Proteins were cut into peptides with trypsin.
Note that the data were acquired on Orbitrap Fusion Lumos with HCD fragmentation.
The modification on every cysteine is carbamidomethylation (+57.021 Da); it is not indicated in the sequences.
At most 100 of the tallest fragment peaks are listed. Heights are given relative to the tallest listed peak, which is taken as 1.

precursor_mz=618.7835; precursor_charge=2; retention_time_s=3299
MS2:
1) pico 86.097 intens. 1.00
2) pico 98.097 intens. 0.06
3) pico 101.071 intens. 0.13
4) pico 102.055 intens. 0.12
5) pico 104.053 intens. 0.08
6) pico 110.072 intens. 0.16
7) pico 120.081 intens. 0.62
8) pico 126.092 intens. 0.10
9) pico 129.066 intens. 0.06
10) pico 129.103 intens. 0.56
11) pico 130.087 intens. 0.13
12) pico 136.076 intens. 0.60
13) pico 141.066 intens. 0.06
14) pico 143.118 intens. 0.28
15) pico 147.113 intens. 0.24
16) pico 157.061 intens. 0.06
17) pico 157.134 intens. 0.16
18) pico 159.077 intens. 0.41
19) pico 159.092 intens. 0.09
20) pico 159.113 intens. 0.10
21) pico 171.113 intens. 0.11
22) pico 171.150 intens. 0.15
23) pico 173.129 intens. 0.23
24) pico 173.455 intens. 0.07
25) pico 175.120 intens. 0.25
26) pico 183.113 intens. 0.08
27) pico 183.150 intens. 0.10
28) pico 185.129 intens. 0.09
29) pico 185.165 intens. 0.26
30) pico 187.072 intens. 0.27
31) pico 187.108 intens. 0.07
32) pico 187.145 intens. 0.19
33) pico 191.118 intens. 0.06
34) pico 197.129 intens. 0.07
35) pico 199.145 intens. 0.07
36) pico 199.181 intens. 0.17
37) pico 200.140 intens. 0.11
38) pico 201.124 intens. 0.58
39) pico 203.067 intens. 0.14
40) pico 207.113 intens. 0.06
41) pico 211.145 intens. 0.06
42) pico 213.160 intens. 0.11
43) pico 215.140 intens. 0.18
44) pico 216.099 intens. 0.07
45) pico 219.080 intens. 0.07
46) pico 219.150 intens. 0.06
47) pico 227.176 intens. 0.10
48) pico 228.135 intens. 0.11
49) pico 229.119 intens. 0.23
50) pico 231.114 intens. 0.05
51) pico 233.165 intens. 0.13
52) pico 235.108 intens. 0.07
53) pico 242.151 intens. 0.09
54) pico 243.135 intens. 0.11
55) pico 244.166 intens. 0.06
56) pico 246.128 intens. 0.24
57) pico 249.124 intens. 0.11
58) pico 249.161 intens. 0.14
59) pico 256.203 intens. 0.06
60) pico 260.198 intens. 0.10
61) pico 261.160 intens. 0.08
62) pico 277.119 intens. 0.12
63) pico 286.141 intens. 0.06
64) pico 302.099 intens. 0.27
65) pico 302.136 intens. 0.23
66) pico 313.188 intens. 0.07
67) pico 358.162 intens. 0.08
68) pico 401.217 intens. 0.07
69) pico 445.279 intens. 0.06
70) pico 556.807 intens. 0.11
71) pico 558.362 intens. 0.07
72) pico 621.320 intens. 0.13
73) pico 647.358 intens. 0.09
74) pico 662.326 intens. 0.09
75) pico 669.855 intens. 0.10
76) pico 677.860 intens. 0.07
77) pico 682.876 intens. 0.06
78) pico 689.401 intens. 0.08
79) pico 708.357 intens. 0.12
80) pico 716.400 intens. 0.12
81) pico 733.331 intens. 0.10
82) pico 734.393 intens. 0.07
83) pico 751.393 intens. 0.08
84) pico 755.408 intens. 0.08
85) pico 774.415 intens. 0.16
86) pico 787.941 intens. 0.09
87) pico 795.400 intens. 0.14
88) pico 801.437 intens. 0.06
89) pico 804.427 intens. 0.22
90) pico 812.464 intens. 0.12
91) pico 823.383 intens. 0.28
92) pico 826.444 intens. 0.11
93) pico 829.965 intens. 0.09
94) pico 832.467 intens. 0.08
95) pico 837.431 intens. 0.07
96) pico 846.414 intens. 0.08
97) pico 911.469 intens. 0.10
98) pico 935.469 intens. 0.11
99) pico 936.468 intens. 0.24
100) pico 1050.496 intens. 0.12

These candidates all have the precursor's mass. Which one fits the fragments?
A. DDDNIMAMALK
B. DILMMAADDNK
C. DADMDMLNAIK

Pick C, DADMDMLNAIK. Matched ions (b and y): 2 for A, 3 for B and 10 for C.

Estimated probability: 99%
What each peak is:
ion	m/z
imm L/I	86.097
imm M	104.053
y1-18	129.103
y1-17	130.087
y1	147.113
a2	159.077
b2	187.072
y2	260.198
b3	302.099
y4	445.279
y5	558.362
y6	689.401
y7	804.427
y8	935.469
y9	1050.496